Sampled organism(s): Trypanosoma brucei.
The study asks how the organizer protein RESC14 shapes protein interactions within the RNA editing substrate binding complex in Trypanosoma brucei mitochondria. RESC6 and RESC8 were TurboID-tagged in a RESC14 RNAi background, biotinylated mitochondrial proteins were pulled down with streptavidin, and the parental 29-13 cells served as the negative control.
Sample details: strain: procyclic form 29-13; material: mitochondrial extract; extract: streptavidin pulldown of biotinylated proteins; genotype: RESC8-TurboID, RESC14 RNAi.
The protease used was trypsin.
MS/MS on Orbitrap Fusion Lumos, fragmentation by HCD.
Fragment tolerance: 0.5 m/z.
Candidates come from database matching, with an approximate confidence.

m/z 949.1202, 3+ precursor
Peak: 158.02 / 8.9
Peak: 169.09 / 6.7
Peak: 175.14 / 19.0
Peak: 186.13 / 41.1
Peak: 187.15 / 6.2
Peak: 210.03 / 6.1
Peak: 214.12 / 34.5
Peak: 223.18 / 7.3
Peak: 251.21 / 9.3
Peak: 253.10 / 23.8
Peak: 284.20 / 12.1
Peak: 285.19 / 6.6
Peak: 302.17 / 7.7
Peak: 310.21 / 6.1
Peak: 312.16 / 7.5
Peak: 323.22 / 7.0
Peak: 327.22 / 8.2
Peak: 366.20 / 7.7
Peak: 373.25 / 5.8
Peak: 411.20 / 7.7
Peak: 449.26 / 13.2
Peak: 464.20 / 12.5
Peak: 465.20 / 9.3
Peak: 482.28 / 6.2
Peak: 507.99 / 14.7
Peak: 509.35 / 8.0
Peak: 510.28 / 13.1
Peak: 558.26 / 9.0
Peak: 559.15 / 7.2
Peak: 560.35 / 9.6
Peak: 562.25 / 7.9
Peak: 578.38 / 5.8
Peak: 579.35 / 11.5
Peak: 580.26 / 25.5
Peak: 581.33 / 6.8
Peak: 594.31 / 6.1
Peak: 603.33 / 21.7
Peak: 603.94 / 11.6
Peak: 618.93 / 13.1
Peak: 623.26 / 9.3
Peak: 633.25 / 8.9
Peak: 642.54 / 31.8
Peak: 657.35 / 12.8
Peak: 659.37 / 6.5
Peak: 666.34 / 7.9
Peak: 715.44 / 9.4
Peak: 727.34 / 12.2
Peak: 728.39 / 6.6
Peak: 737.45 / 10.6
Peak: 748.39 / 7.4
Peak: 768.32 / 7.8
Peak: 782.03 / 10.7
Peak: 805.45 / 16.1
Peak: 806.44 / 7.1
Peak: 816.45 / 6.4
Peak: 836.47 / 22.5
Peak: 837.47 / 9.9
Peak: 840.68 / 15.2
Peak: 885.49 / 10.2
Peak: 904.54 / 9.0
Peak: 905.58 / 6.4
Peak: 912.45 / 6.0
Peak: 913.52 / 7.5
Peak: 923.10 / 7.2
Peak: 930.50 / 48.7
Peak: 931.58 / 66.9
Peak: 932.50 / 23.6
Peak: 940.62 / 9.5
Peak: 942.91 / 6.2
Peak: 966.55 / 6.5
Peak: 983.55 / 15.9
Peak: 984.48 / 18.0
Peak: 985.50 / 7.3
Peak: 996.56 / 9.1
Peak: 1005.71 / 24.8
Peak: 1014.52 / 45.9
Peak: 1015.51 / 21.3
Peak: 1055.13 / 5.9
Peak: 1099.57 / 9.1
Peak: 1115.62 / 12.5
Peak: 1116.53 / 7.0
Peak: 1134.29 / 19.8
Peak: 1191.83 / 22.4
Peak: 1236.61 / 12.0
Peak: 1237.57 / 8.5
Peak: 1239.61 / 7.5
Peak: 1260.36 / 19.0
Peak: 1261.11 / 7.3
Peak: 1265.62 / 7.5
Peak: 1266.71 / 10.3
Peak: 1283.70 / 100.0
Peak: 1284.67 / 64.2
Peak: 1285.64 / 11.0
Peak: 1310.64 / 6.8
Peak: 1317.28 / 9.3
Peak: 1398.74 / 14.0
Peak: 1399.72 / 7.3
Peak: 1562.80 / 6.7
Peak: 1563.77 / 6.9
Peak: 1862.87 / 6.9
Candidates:
* NVIHDSAVFPTEHDPATPTTHEHHR, 0.99
PTMs: none | Cleavages seen: 19 of 24 | Taxon: Trypanosoma brucei
Fragment matches: 175.14 (y1), 312.16 (y2), 449.26 (y3), 578.38 (y4), 715.44 (y5), 816.45 (y6), 1014.52 (y8), 507.99 (y8^2+), 1115.62 (y9), 558.26 (y9^2+), 1283.70 (y11), 642.54 (y11^2+), 1398.74 (y12), 768.32 (y13^2+), 1862.87 (y16), 931.58 (y16^2+), 1005.71 (y17^2+), 1055.13 (y18^2+), 727.34 (y19^3+), 1134.29 (y20^2+), 1191.83 (y21^2+), 1260.36 (y22^2+), 840.68 (y22^3+), 214.12 (b2), 327.22 (b3), 464.20 (b4), 579.35 (b5), 666.34 (b6), 737.45 (b7), 836.47 (b8), 983.55 (b9), 1310.64 (b12), 1562.80 (b14), 782.03 (b14^2+), 560.35 (y4-18), 1265.62 (y11-18), 1266.71 (y11-17), 923.10 (y16-18^2+), 310.21 (b3-17), 562.25 (b5-17), 966.55 (b9-17), 186.13 (a2), 996.56 (y8-18 or y17-18^2+), 837.47 (b8 isotope), 1116.53 (y9 isotope), 1284.67 (y11 isotope), 1399.72 (y12 isotope), 1563.77 (b14 isotope)